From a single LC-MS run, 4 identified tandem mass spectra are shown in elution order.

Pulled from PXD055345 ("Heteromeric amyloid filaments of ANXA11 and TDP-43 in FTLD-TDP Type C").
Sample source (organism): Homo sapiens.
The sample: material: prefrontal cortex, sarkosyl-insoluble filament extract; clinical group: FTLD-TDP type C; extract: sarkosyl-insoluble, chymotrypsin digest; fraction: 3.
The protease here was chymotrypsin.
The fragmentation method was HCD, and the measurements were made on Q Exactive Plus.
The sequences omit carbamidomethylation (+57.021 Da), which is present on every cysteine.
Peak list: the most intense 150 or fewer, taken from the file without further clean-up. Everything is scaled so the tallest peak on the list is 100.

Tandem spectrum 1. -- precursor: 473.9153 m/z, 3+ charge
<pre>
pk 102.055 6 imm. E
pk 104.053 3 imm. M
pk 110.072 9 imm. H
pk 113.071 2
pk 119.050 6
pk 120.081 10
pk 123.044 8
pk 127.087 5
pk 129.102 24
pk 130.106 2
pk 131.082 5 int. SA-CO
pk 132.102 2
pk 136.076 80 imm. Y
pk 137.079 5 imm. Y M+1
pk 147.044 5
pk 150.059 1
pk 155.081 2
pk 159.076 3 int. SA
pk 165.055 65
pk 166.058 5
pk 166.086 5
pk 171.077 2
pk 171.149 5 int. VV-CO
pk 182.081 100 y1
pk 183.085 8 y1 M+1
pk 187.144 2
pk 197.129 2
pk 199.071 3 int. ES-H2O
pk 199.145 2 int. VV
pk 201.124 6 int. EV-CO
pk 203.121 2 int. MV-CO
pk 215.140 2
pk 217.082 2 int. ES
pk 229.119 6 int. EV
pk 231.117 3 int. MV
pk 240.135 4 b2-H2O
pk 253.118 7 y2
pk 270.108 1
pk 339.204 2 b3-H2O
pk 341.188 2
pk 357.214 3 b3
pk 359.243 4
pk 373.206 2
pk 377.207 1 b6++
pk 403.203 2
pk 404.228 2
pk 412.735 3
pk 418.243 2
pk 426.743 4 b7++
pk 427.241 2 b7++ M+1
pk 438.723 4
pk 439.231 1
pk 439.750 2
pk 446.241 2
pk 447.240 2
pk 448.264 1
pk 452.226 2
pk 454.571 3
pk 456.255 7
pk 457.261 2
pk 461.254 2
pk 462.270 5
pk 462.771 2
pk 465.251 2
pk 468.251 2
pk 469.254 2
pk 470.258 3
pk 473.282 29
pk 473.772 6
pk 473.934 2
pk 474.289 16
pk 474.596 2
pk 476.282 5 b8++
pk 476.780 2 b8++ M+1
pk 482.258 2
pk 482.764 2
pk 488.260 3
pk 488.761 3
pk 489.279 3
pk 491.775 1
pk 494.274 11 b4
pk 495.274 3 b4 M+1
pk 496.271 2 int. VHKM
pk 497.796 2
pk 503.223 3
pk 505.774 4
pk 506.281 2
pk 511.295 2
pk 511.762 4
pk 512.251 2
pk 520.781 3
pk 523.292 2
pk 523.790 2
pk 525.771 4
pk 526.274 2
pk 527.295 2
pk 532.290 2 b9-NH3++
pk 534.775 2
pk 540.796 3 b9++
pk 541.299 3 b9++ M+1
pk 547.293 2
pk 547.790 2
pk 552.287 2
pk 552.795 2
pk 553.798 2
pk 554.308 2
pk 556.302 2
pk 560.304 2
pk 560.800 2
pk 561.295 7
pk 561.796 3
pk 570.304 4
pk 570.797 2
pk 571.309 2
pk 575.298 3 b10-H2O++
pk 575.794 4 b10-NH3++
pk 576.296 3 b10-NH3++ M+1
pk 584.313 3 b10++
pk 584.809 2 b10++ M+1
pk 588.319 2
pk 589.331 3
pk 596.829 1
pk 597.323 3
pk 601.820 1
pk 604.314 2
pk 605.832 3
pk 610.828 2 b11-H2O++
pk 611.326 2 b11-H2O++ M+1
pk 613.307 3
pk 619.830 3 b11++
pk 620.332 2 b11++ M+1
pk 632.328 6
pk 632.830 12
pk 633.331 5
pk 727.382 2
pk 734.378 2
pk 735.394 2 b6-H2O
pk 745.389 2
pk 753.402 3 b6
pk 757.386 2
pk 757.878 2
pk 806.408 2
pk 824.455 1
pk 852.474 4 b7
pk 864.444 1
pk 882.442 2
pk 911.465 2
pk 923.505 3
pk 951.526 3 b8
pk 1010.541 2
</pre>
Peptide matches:
1. KEVHKMVVESAY (prob. 0.99)
Mods: none | Chemical formula: C63H102N16O19S | Theoretical neutral mass: 1418.7228 Da | Intensity explained: 45%

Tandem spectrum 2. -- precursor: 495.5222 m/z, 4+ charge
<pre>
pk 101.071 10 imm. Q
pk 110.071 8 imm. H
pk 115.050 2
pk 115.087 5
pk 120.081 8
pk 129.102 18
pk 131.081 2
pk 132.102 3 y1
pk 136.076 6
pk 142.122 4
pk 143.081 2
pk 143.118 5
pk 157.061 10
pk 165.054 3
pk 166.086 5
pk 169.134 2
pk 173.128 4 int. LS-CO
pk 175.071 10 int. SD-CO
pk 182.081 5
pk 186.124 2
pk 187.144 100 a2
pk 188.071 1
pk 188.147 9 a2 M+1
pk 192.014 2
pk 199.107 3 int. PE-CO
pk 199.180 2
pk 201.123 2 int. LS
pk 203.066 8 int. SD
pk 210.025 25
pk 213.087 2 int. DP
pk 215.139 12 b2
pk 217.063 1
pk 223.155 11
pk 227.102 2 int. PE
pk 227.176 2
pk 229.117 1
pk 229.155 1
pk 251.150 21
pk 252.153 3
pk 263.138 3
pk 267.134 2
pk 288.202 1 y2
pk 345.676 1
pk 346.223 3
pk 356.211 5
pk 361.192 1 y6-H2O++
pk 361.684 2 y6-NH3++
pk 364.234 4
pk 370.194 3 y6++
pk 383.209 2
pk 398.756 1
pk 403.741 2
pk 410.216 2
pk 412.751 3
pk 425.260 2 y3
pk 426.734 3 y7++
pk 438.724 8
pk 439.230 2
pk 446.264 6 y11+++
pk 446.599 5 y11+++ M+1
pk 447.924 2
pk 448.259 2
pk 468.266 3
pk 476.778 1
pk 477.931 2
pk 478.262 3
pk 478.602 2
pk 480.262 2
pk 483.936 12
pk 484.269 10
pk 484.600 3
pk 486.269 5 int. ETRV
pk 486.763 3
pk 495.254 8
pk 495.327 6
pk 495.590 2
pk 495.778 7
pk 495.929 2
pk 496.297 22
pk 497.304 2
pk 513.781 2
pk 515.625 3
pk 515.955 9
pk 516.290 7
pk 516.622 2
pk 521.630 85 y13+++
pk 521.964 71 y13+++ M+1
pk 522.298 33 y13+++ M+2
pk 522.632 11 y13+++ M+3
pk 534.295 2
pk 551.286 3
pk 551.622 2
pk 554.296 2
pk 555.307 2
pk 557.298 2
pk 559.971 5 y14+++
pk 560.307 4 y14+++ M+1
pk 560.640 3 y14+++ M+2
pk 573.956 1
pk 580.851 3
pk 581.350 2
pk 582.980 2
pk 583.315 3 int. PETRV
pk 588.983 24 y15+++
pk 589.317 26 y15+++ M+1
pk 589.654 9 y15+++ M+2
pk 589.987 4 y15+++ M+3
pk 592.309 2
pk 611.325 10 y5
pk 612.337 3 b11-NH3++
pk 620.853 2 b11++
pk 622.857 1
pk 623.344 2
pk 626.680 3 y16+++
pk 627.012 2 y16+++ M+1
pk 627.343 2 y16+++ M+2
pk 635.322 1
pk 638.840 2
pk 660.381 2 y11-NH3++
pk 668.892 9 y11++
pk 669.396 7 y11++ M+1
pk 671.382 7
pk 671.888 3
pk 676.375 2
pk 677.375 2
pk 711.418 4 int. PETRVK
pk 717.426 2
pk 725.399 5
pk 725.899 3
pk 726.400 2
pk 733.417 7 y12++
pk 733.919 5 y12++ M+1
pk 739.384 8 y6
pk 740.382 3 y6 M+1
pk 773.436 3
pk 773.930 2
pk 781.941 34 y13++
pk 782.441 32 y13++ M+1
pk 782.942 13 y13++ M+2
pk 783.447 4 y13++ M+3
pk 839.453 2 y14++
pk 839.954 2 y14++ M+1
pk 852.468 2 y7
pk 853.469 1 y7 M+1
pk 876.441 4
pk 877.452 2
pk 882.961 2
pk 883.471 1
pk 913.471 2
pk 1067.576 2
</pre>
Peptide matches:
1. TLSDPETRVKIQDAHRL (prob. 0.99)
Mods: none | Chemical formula: C84H143N27O28 | Theoretical neutral mass: 1978.0596 Da | Intensity explained: 63%

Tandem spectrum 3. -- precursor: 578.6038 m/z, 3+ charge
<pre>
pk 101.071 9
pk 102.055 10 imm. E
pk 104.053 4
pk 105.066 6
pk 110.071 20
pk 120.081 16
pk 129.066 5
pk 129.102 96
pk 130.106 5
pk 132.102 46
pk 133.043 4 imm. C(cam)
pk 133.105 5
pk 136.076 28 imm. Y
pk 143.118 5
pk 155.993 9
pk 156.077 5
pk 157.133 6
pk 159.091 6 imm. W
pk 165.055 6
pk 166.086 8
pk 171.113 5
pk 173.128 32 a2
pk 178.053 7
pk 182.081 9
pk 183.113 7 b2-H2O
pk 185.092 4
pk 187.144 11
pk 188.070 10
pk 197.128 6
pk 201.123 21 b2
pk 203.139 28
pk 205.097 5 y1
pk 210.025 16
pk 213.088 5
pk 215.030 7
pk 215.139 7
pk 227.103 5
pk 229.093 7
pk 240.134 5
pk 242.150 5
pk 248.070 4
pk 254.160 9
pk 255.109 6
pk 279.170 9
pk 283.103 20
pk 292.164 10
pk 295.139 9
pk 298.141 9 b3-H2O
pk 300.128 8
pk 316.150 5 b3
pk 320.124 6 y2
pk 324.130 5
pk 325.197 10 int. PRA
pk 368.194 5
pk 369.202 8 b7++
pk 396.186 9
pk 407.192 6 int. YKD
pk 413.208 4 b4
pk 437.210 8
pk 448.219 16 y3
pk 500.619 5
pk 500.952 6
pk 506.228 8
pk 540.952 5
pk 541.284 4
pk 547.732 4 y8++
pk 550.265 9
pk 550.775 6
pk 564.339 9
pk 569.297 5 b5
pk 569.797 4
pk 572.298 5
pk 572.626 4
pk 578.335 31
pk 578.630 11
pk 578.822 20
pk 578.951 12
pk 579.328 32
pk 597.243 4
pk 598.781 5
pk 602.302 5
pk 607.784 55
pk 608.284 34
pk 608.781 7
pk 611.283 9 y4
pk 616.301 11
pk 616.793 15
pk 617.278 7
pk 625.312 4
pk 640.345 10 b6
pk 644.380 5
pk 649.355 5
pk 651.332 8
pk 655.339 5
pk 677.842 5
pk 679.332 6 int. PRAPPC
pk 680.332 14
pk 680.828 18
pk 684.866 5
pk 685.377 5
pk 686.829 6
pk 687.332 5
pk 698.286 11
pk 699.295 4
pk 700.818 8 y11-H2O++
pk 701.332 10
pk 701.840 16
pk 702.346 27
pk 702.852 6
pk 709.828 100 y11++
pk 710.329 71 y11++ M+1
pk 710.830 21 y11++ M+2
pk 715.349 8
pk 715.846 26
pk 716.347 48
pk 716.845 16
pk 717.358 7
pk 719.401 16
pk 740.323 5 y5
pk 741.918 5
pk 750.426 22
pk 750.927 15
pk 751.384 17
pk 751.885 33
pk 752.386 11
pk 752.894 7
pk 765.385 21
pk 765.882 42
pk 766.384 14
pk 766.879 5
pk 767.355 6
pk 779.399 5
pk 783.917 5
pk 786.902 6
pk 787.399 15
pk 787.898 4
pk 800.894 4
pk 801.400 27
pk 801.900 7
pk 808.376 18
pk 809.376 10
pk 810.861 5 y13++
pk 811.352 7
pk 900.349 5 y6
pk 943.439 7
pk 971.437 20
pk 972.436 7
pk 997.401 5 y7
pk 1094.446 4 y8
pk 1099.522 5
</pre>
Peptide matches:
1. LSDPRAPPCEYKDW (prob. 0.99)
Mods: only the fixed ones | Chemical formula: C77H112N20O24S | Theoretical neutral mass: 1732.7879 Da | Intensity explained: 23%

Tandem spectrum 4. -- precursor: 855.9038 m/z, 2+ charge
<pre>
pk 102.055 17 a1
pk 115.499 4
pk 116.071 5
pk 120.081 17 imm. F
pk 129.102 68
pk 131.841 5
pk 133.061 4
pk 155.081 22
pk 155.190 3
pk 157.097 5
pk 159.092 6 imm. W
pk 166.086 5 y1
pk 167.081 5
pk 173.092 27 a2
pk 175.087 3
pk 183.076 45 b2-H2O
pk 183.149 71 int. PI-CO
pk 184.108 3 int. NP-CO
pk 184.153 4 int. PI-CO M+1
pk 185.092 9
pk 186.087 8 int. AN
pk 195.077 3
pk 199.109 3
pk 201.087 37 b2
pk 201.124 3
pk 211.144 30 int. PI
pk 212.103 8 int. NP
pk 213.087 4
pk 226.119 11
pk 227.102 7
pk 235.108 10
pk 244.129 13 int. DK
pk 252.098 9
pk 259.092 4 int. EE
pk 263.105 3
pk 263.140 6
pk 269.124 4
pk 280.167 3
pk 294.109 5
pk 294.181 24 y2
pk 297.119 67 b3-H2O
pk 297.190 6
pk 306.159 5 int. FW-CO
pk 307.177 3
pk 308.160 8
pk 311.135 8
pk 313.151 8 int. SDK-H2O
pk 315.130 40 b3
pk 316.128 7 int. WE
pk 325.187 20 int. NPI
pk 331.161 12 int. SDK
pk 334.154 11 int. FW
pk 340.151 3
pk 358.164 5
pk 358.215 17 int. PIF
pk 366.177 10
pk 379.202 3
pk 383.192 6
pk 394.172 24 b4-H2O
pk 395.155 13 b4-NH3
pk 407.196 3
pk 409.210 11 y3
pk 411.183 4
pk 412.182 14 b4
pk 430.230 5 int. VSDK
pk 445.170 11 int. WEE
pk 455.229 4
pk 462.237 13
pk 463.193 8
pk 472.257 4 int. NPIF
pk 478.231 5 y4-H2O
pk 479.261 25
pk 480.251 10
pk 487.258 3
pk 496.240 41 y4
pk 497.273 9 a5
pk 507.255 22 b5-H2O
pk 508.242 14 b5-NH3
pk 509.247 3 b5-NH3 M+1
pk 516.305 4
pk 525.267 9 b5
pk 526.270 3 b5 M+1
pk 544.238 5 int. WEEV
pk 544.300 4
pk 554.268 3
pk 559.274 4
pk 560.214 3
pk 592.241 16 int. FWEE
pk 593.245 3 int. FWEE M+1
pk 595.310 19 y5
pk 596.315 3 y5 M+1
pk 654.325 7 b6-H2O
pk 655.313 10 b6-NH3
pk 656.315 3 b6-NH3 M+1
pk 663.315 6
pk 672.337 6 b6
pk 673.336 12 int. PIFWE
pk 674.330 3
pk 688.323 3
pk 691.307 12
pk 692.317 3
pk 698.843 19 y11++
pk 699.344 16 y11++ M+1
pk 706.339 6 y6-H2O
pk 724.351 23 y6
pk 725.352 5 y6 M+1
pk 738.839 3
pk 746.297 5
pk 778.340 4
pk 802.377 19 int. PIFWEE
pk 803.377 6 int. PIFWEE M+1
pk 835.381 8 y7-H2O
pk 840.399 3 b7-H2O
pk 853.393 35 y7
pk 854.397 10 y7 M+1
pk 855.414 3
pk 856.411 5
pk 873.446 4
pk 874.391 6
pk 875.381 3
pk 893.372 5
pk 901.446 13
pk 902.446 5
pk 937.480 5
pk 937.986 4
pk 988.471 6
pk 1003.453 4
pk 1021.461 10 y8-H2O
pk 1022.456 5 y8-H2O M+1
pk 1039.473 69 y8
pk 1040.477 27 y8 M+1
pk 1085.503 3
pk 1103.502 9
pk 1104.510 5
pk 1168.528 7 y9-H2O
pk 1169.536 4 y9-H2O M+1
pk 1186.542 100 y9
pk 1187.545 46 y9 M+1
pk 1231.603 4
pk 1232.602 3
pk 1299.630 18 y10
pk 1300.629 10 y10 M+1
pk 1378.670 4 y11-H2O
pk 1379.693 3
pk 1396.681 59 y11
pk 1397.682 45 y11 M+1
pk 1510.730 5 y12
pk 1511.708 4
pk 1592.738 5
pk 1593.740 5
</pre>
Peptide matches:
1. EANPIFWEEVSDKF (prob. 0.99)
Mods: none | Chemical formula: C80H111N17O25 | Theoretical neutral mass: 1709.7937 Da | Intensity explained: 73%